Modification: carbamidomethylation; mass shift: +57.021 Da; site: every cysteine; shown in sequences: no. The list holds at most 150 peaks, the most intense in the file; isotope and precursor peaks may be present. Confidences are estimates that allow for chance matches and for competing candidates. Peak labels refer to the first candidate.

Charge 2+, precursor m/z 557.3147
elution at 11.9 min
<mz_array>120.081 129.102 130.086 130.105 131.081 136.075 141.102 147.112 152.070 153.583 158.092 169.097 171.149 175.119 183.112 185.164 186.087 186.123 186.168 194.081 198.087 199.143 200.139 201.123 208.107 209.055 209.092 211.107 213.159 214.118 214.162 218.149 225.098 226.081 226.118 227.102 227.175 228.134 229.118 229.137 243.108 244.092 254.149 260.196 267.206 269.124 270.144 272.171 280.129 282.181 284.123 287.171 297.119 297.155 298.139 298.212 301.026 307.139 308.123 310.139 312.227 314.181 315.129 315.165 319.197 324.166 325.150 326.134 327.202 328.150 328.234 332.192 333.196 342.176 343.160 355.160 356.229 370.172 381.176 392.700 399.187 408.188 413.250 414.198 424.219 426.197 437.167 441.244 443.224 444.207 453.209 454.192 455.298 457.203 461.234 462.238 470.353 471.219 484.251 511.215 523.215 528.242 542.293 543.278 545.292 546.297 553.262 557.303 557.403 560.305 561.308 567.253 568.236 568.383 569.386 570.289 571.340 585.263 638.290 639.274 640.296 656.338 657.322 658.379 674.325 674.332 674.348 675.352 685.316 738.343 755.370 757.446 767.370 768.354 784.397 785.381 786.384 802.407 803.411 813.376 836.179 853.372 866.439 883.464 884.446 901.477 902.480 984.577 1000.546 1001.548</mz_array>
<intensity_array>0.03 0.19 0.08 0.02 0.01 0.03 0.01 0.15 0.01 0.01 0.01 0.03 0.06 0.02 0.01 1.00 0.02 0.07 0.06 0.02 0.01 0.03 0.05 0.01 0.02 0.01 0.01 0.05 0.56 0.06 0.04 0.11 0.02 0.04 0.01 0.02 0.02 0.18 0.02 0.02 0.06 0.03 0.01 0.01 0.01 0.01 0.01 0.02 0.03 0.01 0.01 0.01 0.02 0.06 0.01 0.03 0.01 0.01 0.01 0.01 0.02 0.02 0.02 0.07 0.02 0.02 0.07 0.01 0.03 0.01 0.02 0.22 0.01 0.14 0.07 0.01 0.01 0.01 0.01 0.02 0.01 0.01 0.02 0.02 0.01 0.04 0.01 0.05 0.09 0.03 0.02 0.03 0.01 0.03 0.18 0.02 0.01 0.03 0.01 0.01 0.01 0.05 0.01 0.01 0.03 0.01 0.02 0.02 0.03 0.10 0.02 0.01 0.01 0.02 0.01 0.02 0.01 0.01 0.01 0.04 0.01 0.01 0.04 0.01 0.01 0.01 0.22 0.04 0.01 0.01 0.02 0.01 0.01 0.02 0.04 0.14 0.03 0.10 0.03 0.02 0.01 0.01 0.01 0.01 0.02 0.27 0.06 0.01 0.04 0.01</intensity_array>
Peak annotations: 147.112 y1 +K | 218.149 y2 +A | 332.192 y3 +N | 461.234 y4 +E | 560.305 y5 +V | 674.348 y6 +N | 802.407 y7 +Q | 901.477 y8 +V | 1000.546 y9 +V | 213.159 b2 +IV | 312.227 b3 +V | 129.102 y1-H2O | 130.086 y1-NH3 | 200.139 y2-H2O | 201.123 y2-NH3 | 314.181 y3-H2O | 315.165 y3-NH3 | 443.224 y4-H2O | 444.207 y4-NH3 | 542.293 y5-H2O | 543.278 y5-NH3 | 656.338 y6-H2O | 657.322 y6-NH3 | 784.397 y7-H2O | 785.381 y7-NH3 | 392.700 y7-H2O(2+) | 883.464 y8-H2O | 884.446 y8-NH3 | 185.164 a2 | 158.092 int NA-CO | 171.149 int VV-CO | 186.087 int NA | 186.123 int NV-CO | 199.143 int VV | 211.107 int VE-H2O | 214.118 int NV | 226.081 int EN-H2O | 228.134 int VQ | 229.118 int VE | 243.108 int QN | 244.092 int EN | 297.119 int ENA-H2O | 315.129 int ENA | 325.150 int NVE-H2O | 327.202 int VVQ | 342.176 int VQN | 343.160 int NVE | 414.198 int VENA | 441.244 int VVQN | 457.203 int NVEN | 471.219 int QNVE | 130.105 y1-H2O isotope | 186.168 a2 isotope | 214.162 b2 isotope | 229.137 int VQ isotope | 333.196 y3 isotope | 462.238 y4 isotope | 561.308 y5 isotope | 675.352 y6 isotope | 786.384 y7-NH3 isotope | 803.411 y7 isotope | 902.480 y8 isotope | 1001.548 y9 isotope
Top hit: IVVQNVENAK
Reliability: 99%
Modifications: none
Molecular formula: C48H84N14O16
Matched intensity: 79%
Backbone bonds with an ion: 9 of 9
Observed mass: 1112.615 Da
Order not shown by the fragments: none

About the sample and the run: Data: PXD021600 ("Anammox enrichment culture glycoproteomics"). The study covers Candidatus Kuenenia stuttgartensis and Candidatus Brocadia sapporoensis. The sample: material: enrichment culture biomass. The digestion used trypsin. Measured on Q Exactive (HCD).